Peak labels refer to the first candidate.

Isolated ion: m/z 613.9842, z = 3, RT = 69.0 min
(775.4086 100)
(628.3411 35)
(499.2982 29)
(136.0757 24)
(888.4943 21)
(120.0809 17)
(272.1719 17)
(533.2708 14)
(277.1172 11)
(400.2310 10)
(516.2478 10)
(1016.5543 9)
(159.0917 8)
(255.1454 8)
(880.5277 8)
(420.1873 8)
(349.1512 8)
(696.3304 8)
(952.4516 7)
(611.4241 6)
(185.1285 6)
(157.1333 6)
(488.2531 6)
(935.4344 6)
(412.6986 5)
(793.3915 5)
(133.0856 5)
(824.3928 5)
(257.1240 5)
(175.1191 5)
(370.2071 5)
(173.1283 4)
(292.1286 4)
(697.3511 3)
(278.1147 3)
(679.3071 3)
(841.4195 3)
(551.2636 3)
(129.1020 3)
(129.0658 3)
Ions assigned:
175.1191	y1 +R
272.1719	y2 +P
400.2310	y3 +Q
499.2982	y4 +V
628.3411	y5 +E
775.4086	y6 +F
888.4943	y7 +I
1016.5543	y8 +Q
185.1285	b2 +LA
533.2708	b5 +YNA
696.3304	b6 +Y
824.3928	b7 +Q
952.4516	b8 +Q
255.1454	y2-NH3
516.2478	b5-NH3
679.3071	b6-NH3
935.4344	b8-NH3
157.1333	a2
257.1240	int. QQ
277.1172	int. FE
278.1147	int. YN
292.1286	int. YQ
349.1512	int. AYN
370.2071	int. QQI
420.1873	int. YQQ
120.0809	imm. F
136.0757	imm. Y
Peptide: LAYNAYQQIFEVQPR (prob. 0.99)
Molecular formula: C85H126N22O24
Calculated monoisotopic mass: 1838.9315 Da
Error: -0.4 ppm
Explained intensity: 86%
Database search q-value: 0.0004
Observed mass: 1838.931 Da

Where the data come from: Proteolysis was carried out with trypsin. Spectra were recorded on Q Exactive using HCD fragmentation.